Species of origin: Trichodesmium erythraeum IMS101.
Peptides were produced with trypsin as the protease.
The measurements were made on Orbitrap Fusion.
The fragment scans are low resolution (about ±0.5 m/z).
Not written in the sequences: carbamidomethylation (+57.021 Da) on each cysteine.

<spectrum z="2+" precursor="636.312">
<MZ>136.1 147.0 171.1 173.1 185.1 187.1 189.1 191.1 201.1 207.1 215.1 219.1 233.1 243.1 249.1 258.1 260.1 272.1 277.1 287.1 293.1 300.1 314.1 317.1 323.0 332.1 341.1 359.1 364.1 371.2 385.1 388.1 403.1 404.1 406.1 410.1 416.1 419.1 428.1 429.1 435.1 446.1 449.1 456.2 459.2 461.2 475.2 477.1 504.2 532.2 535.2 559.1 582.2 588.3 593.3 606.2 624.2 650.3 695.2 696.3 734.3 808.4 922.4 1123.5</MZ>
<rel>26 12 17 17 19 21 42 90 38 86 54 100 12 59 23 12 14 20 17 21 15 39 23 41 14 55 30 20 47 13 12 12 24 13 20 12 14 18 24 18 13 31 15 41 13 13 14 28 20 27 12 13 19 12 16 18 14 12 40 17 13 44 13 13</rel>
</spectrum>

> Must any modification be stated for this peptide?
No modifications to list.

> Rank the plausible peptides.
AFIAEYIEGATS
Match confidence: near certain
Alternatives: none found

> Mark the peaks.
- 207.1: y2 +TS
- 219.1: b2 +AF
- 332.1: b3 +I
- 403.1: b4 +A
- 532.2: b5 +E
- 695.2: b6 +Y
- 808.4: b7 +I
- 260.1: y3-H2O
- 317.1: y4-H2O
- 446.1: y5-H2O
- 922.4: y9-H2O
- 201.1: b2-H2O
- 314.1: b3-H2O
- 385.1: b4-H2O
- 191.1: a2
- 504.2: a5
- 136.1: immonium Y
- 696.3: b6 iso1

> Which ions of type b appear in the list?
b2, b3, b4, b5, b6 and b7.